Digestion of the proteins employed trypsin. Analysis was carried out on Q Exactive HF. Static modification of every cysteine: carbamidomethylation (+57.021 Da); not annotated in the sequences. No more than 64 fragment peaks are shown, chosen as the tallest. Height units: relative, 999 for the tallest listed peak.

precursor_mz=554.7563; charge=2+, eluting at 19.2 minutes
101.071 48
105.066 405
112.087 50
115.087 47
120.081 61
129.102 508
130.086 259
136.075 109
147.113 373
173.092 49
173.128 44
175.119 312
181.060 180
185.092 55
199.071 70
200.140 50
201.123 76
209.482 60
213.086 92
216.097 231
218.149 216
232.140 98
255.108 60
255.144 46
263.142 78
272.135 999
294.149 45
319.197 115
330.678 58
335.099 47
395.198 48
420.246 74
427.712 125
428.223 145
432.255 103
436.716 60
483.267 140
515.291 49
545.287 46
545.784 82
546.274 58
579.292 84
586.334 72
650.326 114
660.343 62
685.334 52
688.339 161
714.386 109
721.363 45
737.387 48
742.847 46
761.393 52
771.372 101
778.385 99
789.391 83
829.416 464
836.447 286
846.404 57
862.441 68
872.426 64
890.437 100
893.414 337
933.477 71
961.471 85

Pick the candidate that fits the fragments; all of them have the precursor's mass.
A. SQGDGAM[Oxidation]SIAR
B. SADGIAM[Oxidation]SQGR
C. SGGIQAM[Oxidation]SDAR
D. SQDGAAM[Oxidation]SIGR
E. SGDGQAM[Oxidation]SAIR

D (SQDGAAM[Oxidation]SIGR). b and y ions matched in the spectrum: 4 for A, 3 for B, 1 for C, 9 for D and 1 for E.

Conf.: 99%
Interpreted peaks:
101.07,immonium Q
112.09,immonium R-NH3
175.12,y1
199.07,b2-NH3
216.10,b2
232.14,y2
432.26,y4
515.29,y5-CH4SO
579.29,y5
650.33,y6
714.39,y8-CH4SO
721.36,y7
778.39,y8
829.42,y9-CH4SO
893.41,y9